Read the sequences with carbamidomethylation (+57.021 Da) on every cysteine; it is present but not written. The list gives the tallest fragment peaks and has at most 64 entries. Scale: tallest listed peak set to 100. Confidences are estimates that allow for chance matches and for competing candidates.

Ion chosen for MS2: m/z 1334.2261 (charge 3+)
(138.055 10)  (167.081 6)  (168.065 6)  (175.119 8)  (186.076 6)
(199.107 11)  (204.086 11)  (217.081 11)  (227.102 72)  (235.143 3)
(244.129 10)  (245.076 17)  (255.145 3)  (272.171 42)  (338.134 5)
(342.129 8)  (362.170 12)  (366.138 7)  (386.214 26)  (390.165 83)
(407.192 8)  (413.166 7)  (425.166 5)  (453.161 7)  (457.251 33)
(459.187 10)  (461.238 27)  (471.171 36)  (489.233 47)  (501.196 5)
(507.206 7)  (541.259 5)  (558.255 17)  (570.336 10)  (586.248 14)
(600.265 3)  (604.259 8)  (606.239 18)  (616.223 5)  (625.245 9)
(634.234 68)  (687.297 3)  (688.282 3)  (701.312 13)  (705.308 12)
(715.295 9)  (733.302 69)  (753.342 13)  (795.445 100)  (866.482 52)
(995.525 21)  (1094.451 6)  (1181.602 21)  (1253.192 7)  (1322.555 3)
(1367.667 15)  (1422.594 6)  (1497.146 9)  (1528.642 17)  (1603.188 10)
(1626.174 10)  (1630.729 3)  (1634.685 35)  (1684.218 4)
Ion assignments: 175.119 is y1 | 272.171 is y2 | 386.214 is y3 | 457.251 is y4 | 570.336 is y5 | 795.445 is y7 | 866.482 is y8 | 995.525 is y9 | 1181.602 is y10 | 1367.667 is y12 | 1322.555 is y22++ | 1422.594 is y24++ | 1528.642 is y26++ | 1634.685 is y28++ | 1684.218 is y29++ | 245.076 is b2 | 342.129 is b3 | 471.171 is b4 | 634.234 is b5 | 733.302 is b6 | 255.145 is y2-NH3 | 1626.174 is y28-NH3++ | 453.161 is b4-H2O | 616.223 is b5-H2O | 715.295 is b6-H2O | 217.081 is a2 | 606.239 is a5 | 705.308 is a6 | 199.107 is int. EP-CO | 227.102 is int. EP | 390.165 is int. PEY | 413.166 is int. PDAE | 425.166 is int. PDPD | 489.233 is int. PEYV | 541.259 is int. PDAEK | 625.245 is int. PDPDAE | 701.312 is int. PEYVPD
Proposed sequence: DEPEYVPDPDAEKPEDWDEDM[Oxidation]DGEWEAPQIANPR
Est. probability: 99%
Modified residues: oxidation on M21
Formula: C172H242N42O67S
Explained intensity: 80%
Bonds covered: 18 of 33
From protein: Calnexin (CANX, P27824)
Organism: Homo sapiens
Order taken from the database: D1-E2, P7-D8, P9-D10, A11-E12, K13-D22, G23-E24, P28-Q29

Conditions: This one is from Homo sapiens. Conditions of this sample: method: strong cation exchange fractionation; extract: strong cation exchange peptide fraction; fraction: SCX fraction 3. Tandem mass spectra were obtained by HCD.